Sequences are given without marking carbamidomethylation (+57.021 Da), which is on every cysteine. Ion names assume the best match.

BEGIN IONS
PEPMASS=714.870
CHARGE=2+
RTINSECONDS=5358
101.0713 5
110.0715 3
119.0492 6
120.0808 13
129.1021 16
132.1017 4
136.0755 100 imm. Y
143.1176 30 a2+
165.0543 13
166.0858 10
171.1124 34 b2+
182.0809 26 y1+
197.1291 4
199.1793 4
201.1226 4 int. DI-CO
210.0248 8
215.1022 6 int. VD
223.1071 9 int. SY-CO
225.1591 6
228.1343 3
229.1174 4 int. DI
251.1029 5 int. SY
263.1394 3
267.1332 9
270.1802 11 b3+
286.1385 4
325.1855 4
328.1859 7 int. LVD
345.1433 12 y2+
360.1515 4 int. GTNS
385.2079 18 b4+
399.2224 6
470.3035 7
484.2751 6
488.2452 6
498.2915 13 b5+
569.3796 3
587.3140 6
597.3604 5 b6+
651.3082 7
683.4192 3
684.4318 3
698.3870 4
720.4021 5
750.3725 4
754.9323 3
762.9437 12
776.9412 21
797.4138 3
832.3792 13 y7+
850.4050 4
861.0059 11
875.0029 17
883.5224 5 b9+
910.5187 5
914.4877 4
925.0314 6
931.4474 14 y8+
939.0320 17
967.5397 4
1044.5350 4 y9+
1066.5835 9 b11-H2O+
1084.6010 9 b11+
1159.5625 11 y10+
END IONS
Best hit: GLVDIVKGTNSYY
Certainty: high, 99%
Modified residues: none
Elemental formula: C65H101N15O21
Bonds covered: 8 of 12
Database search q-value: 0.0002
Protein match: Poly [ADP-ribose] polymerase 1 (PARP1, P09874)
Location: 558-570
Organism: Homo sapiens
Observed mass: 1427.725 Da

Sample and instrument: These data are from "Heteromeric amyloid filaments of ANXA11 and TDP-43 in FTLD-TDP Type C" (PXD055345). Sample organism: Homo sapiens. Conditions of this sample: material: prefrontal cortex, sarkosyl-insoluble filament extract; clinical group: FTLD-TDP type C; extract: sarkosyl-insoluble, chymotrypsin digest; fraction: 1. Digest: chymotrypsin. Tandem mass spectra were obtained on Q Exactive Plus by means of HCD fragmentation.